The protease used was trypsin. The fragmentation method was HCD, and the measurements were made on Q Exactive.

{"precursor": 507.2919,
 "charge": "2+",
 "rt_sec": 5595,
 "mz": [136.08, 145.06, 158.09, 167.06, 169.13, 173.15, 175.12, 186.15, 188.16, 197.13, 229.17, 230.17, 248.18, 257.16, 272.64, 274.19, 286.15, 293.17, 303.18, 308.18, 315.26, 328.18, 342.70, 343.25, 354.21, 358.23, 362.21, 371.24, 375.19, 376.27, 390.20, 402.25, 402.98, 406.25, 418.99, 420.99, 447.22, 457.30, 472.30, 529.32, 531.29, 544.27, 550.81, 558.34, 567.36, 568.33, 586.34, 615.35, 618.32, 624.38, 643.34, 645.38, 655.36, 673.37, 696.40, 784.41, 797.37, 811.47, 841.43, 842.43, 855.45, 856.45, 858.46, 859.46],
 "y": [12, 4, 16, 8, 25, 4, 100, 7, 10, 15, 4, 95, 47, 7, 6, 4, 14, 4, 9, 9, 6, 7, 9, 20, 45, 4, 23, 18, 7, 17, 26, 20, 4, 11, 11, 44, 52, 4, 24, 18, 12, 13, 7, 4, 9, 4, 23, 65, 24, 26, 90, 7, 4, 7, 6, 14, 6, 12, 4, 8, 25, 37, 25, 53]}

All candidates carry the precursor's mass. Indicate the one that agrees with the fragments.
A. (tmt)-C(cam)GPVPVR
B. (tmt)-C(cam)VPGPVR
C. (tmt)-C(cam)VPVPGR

Pick A, (tmt)-C(cam)GPVPVR. The counts of b and y ions that match are 9 for A, 6 for B and 3 for C.

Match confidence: 0.99
Fragment ions: 175.12: y1, 274.19: y2, 371.24: y3, 567.36: y5, 624.38: y6, 390.20: b1, 447.22: b2, 544.27: b3, 643.34: b4, 158.09: y1-NH3, 257.16: y2-NH3, 354.21: y3-NH3, 362.21: a1, 615.35: a4, 230.17: whole tag